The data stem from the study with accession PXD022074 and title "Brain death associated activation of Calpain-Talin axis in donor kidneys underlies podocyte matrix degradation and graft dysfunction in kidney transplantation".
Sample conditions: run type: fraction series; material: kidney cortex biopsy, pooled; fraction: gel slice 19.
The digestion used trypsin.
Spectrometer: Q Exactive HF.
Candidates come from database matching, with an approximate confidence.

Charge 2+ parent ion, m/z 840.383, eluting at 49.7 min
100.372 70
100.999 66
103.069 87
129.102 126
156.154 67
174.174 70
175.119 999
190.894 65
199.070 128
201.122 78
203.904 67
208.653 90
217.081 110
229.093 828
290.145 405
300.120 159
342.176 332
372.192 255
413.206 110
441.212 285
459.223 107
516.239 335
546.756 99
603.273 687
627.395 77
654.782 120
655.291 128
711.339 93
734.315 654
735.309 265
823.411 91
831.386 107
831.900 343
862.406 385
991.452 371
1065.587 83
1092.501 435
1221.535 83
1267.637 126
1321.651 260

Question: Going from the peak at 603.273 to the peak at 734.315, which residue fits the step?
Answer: The interval measures 131.042 and matches methionine (M), residue mass 131.040.

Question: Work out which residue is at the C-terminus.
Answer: The residue is arginine (R).

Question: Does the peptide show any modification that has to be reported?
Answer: Yes, this peptide has cyclisation to pyroglutamate on the N-terminus.

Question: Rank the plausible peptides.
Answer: (-17.03)-QFLSETEKMSPEDR
Confidence: 99%

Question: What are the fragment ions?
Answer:
y1	175.119
y5	603.273
y6	734.315
y9	1092.501
y2	290.145
y7	862.406
y8	991.452
y4	516.239
b4-H2O	441.212
b3	372.192
internal-SE-H2O	199.070
y11(2+)	654.782
internal-SE	217.081
b4	459.223
precursor-H2O(2+)	831.386
y9(2+)	546.756
y12(2+)	711.339
y10	1221.535
internal-LS	201.122

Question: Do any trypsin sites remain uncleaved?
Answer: The count is 1, after K8.

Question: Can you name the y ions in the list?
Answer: y1, y2, y4, y5, y6, y7, y8, y9, y10, y11 and y12.

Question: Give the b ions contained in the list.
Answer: b3 and b4.

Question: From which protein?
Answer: Ubiquitin carboxyl-terminal hydrolase isozyme L1 (UCHL1, P09936), residues 116 to 129.